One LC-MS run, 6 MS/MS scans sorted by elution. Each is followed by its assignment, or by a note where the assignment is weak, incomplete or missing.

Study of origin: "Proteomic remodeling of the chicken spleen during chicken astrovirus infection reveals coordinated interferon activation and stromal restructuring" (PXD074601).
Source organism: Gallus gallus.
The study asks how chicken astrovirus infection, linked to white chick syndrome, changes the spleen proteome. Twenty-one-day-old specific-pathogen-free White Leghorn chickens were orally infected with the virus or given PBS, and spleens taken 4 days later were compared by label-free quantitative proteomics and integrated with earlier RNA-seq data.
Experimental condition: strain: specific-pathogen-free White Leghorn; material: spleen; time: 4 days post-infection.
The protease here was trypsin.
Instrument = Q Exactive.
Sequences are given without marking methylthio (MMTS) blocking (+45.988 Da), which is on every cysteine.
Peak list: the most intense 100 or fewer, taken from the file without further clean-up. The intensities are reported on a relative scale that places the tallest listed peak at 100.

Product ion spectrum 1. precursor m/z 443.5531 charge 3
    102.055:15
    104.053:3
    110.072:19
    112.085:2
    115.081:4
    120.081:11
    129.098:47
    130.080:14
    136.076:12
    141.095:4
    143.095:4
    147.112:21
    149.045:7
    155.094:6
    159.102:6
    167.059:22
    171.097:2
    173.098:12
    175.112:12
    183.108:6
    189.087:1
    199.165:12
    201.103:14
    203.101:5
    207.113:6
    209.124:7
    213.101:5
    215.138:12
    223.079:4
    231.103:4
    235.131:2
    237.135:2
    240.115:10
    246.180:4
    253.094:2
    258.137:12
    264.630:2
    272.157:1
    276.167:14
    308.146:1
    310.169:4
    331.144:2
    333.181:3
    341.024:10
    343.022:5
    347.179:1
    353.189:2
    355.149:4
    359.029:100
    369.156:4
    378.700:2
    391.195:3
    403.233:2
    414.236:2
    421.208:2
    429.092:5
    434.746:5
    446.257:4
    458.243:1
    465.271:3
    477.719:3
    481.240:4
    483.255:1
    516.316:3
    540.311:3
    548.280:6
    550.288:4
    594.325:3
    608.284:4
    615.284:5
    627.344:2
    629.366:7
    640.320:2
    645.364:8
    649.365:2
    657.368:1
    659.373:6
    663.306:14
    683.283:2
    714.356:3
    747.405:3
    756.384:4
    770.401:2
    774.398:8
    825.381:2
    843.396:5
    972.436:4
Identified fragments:
- 276.167: y2
- 391.195: y3
- 264.630: y4^2+
- 615.284: y5
- 308.146: y5^2+
- 843.396: y7
- 972.436: y8
- 608.284: y10^2+
- 825.381: y7-H2O
- 477.719: y8-H2O^2+
- 102.055: immonium E
- 110.072: immonium H
ID: IDKEEVSHDTR - 90%
Calculated monoisotopic mass: 1327.6368 Da; Precursor mass error: +0.5 ppm; Intensity explained: 12%; Backbone bonds with an ion: 7 of 10

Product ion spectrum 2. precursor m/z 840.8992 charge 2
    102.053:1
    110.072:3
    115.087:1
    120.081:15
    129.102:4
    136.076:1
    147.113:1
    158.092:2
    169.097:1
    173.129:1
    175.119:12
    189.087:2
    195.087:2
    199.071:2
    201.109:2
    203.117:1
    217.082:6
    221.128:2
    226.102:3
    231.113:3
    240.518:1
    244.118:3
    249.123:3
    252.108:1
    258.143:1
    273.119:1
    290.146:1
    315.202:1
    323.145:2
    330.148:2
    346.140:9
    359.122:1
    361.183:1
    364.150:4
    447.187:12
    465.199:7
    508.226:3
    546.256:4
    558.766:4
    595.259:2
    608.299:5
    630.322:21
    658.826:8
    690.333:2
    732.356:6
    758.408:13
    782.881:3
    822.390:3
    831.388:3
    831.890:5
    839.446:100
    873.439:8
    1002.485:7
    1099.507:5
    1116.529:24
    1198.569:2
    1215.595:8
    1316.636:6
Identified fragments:
- 175.119: y1
- 290.146: y2
- 361.183: y3
- 630.322: y6
- 758.408: y7
- 873.439: y8
- 1002.485: y9
- 1116.529: y10
- 558.766: y10^2+
- 1215.595: y11
- 608.299: y11^2+
- 1316.636: y12
- 658.826: y12^2+
- 732.356: y13^2+
- 782.881: y14^2+
- 217.082: b2
- 364.150: b3
- 465.199: b4
- 158.092: y1-NH3
- 273.119: y2-NH3
- 1099.507: y10-NH3
- 1198.569: y11-NH3
- 199.071: b2-H2O
- 346.140: b3-H2O
- 447.187: b4-H2O
- 546.256: b5-H2O
- 189.087: a2
- 831.388: precursor-H2O^2+
- 831.890: precursor-NH3^2+
- 221.128: internal TF-CO
- 231.113: internal TF-H2O
- 249.123: internal TF
- 359.122: internal NED
- 120.081: immonium F
ID: DTFTVNEDKPTAADR as its M+1 isotope - 99%
Calculated monoisotopic mass: 1678.7798 Da; Intensity explained: 60%; Backbone bonds with an ion: 12 of 14

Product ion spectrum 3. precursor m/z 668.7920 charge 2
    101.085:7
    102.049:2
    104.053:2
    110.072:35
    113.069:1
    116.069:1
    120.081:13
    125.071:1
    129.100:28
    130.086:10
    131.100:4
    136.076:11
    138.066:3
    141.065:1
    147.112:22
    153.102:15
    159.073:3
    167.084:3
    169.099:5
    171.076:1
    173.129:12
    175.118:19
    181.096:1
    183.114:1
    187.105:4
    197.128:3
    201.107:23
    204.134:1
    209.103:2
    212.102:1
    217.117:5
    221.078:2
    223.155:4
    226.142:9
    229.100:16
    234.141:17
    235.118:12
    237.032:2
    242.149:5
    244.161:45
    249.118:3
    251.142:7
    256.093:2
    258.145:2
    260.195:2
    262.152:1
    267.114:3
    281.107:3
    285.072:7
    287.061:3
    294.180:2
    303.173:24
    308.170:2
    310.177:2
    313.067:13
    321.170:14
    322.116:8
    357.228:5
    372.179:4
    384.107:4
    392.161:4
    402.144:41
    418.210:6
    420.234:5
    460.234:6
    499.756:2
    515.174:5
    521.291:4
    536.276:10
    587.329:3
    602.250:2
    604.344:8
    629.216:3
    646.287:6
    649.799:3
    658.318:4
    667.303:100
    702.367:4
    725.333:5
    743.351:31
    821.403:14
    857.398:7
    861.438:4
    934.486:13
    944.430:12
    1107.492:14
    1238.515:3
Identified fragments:
- 147.112: y1
- 234.141: y2
- 321.170: y3
- 521.291: y5
- 821.403: y8
- 934.486: y9
- 536.276: y10^2+
- 515.174: b4
- 629.216: b5
- 130.086: y1-NH3
- 217.117: y2-NH3
- 602.250: y11-NH3^2+
- 237.032: a2
- 110.072: immonium H
ID: DCHLNADTVSSK as its M+1 isotope - 99%
Calculated monoisotopic mass: 1334.5595 Da; Intensity explained: 20%; Backbone bonds with an ion: 8 of 11; Taxon: Gallus gallus

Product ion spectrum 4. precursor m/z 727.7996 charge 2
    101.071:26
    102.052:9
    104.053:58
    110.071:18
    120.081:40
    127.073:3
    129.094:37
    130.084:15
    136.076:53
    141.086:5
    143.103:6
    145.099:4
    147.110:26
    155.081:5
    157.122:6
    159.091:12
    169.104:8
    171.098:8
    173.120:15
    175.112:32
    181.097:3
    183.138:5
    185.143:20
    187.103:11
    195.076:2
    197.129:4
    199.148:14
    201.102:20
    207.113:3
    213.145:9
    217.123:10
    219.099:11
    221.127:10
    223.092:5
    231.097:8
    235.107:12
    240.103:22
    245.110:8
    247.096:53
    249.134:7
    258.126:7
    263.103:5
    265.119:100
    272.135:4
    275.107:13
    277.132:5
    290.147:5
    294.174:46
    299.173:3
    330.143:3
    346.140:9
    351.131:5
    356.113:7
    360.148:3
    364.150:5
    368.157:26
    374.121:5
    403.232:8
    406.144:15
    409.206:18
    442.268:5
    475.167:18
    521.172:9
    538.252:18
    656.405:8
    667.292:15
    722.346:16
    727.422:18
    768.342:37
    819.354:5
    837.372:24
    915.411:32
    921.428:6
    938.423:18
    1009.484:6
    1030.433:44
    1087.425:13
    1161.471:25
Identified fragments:
- 147.110: y1
- 409.206: y3
- 538.252: y4
- 667.292: y5
- 768.342: y6
- 915.411: y7
- 1030.433: y8
- 1161.471: y9
- 130.084: y1-NH3
- 275.107: b2-H2O
- 406.144: b3-H2O
- 521.172: b4-H2O
- 265.119: a2
- 231.097: internal TE
- 235.107: internal DF-CO
- 263.103: internal DF
- 346.140: internal DFT-H2O
- 364.150: internal DFT
- 374.121: internal EED
- 475.167: internal TEED
- 104.053: immonium M
- 120.081: immonium F
- 136.076: immonium Y
ID: EYMDFTEEDFK as its M+1 isotope - 99%
Calculated monoisotopic mass: 1452.5755 Da; Intensity explained: 47%; Backbone bonds with an ion: 8 of 10; Taxon: Gallus gallus

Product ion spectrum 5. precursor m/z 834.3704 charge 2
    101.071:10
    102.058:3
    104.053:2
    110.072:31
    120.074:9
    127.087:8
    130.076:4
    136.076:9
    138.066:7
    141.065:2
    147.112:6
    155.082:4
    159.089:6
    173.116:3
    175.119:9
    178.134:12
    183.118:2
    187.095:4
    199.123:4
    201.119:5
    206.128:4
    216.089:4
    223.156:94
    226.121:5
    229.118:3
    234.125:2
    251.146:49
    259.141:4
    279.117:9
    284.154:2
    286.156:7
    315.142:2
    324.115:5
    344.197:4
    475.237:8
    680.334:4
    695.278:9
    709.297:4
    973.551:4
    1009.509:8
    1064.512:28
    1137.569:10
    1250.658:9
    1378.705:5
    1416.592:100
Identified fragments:
- 175.119: y1
- 324.115: y2
- 695.278: y5
- 1416.592: y12
- 251.146: b2
- 223.156: a2
- 127.087: internal PG-CO
- 155.082: internal PG
- 229.118: internal DI
- 110.072: immonium H
ID: HIPGASFFDIEECR as its M+1 isotope - 35% / anything else - 65%

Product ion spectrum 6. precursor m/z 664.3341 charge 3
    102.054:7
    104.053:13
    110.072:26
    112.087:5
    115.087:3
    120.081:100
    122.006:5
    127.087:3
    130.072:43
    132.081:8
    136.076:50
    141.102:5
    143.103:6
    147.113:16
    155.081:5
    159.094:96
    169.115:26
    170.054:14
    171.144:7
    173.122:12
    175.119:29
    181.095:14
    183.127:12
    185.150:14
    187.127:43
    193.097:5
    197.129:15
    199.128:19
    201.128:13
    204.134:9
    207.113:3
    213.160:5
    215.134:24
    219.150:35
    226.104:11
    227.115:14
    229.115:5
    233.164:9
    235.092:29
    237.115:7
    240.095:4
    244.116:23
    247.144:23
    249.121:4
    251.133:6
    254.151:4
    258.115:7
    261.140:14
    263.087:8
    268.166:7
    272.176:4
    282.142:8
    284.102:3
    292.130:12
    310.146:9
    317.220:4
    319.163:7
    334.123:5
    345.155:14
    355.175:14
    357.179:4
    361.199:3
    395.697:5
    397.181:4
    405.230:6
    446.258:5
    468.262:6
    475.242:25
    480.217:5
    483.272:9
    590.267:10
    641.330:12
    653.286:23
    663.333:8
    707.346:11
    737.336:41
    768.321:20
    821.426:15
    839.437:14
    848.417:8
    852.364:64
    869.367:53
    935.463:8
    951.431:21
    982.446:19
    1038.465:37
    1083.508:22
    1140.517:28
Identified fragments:
- 175.119: y1
- 361.199: y2
- 475.242: y3
- 590.267: y4
- 737.336: y5
- 852.364: y6
- 951.431: y7
- 1038.465: y8
- 357.179: b3
- 839.437: b7
- 821.426: b7-H2O
- 102.054: a1
- 355.175: internal PAW
- 468.262: internal PAWL
- 483.272: internal KPAW
- 112.087: immonium R-NH3
- 120.081: immonium F
- 159.094: immonium W
ID: ENIKPAWLSVDFDNWR as its M+1 isotope - 99%
Calculated monoisotopic mass: 1988.9745 Da; Intensity explained: 35%; Backbone bonds with an ion: 10 of 15; Taxon: Gallus gallus